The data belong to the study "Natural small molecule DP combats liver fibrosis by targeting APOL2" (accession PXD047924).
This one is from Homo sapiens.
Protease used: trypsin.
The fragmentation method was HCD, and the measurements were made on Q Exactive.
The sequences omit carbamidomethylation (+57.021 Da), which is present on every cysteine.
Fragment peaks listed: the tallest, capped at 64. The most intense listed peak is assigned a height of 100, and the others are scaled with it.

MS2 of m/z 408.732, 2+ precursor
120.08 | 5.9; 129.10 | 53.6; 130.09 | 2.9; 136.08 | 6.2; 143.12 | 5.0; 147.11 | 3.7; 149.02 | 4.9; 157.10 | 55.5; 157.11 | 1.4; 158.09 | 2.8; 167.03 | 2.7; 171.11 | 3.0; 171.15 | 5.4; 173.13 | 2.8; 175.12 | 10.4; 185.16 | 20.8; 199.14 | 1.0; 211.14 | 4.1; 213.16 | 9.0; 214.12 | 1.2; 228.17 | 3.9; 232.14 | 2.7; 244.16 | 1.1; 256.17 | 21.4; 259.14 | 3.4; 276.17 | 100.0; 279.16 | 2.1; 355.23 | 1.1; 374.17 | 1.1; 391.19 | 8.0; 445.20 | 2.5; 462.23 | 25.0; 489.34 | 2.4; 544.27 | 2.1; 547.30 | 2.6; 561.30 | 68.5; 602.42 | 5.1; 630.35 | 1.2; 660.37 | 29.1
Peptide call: (+43.01)-LVVADTR
Conf.: strong
Other candidates: n/a
Modifications: carbamylation on the N-terminus | Monoisotopic mass: 815.4501 Da | Bond coverage: 6 of 6 | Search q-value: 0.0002 | Protein: Ubiquitin-like modifier-activating enzyme 1 (UBA1, P22314) | Protein's organism: Homo sapiens | Residues whose order the peaks leave open: none
Marked peaks: y1 at 175.12, y2 at 276.17, y3 at 391.19, y4 at 462.23, y5 at 561.30, y6 at 660.37, b1 at 157.10, b2 at 256.17, b3 at 355.23, y1-H2O at 157.11, y1-NH3 at 158.09, y2-NH3 at 259.14, y3-NH3 at 374.17, y4-NH3 at 445.20, y5-NH3 at 544.27, a1 at 129.10, a2 at 228.17, internal VA-CO at 143.12, internal VA at 171.11, internal VV-CO at 171.15, internal VV at 199.14